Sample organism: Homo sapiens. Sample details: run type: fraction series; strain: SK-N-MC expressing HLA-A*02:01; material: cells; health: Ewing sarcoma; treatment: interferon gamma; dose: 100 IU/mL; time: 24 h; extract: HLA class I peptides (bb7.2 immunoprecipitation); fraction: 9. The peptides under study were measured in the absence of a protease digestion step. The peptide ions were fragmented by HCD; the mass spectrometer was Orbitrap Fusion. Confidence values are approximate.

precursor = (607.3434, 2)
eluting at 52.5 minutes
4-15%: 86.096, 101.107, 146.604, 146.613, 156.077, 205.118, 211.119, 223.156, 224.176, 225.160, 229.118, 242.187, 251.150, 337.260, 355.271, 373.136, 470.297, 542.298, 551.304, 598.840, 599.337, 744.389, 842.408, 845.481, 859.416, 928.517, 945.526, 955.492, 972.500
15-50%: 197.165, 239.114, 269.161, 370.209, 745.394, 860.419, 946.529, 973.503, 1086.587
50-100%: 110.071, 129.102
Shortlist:
- KLLDSSTVTHL 0.99
Modifications: none | Elemental formula: C53H92N14O18 | Share of listed intensity explained: 39% | From protein: Proteasome subunit alpha type-6 (PSMA6, P60900) | Protein positions: 59-69 | Protein's organism: Homo sapiens
Labelled peaks: 269.161 (y2 +HL); 370.209 (y3 +T); 744.389 (y7); 859.416 (y8 +D); 972.500 (y9 +L); 242.187 (b2 +KL); 355.271 (b3 +L); 470.297 (b4 +D); 945.526 (b9); 251.150 (y2-H2O); 224.176 (b2-H2O); 225.160 (b2-NH3); 337.260 (b3-H2O); 101.107 (a1); 86.096 (imm L/I); 110.071 (imm H)